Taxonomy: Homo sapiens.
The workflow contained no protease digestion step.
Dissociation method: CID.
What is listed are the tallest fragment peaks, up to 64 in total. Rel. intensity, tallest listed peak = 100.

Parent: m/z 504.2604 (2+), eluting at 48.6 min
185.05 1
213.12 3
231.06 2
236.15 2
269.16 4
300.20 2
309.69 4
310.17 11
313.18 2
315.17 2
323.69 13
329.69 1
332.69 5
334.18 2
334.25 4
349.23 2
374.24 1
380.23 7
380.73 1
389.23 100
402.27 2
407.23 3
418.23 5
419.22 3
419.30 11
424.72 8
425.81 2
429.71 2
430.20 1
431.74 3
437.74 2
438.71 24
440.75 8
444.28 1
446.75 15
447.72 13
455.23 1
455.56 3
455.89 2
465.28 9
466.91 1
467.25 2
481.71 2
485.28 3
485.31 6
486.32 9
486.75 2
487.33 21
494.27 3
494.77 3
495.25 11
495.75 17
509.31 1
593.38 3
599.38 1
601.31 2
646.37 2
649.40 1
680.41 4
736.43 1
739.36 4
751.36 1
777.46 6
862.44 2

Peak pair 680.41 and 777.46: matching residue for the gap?
Spacing 97.05 -> proline (P), residue mass 97.05.

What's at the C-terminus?
L/I (leucine or isoleucine).

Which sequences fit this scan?
DDPSKPVHL
ID confidence: high

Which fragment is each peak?
ion	m/z
y2	269.16
y4	465.28
y5	593.38
y6	680.41
y7	777.46
y7^2	389.23
y8^2	446.75
b2	231.06
b7	739.36
b8^2	438.71
y7-18^2	380.23
y7-17^2	380.73
y8-18^2	437.74
b8-18^2	429.71
b8-17^2	430.20
prec-18^2	495.25
prec-17^2	495.75
int. PSK	313.18
int. PSKPV	509.31
int. PSKPVH	646.37

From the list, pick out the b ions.
b2, b7 and b8.

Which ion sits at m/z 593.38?
m/z 593.38: y5, the last 5 residues (KPVHL), charge 1+.

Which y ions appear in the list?
y2, y4, y5, y6, y7 and y8.

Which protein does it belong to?
Large ribosomal subunit protein uL3 (RPL3, P39023), residues 35 to 43.